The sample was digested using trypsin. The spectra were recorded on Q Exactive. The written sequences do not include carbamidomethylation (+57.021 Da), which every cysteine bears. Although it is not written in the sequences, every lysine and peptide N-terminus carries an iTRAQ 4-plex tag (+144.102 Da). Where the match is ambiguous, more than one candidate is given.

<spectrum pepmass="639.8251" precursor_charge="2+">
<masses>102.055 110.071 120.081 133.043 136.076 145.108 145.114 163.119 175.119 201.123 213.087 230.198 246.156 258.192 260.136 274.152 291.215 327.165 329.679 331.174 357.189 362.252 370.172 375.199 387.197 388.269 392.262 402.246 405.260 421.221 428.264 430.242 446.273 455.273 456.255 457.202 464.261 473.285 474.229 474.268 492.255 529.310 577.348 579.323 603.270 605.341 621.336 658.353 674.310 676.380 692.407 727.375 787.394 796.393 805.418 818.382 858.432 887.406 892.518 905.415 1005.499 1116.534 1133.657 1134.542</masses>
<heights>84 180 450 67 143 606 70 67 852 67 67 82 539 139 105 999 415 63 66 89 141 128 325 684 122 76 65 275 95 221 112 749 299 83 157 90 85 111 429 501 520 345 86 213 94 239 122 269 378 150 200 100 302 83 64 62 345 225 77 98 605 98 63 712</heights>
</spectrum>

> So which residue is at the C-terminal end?
Arginine, written R.

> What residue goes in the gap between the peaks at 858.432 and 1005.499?
The two peaks differ by 147.067; this matches phenylalanine (F), residue mass 147.068.

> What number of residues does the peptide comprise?
10 residues long.

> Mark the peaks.
y1 +R	175.119
y3 +PD	387.197
y4 +S	474.229
y5 +E	603.270
y6 +A	674.310
y7 +L	787.394
y8 +A	858.432
y9 +F	1005.499
b1 +E	274.152
b2 +F	421.221
b3 +A	492.255
b4 +L	605.341
b5 +A	676.380
b6 +E	805.418
y3-NH3	370.172
y4-NH3	457.202
a1	246.156
a3	464.261
a4	577.348
internal-PD	213.087
imm(E)	102.055
imm(F)	120.081
whole tag	145.108

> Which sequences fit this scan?
EFALAESPDR
ID confidence: very strong

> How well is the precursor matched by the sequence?
The error is -1.3 ppm, given a calculated m/z of 639.8260.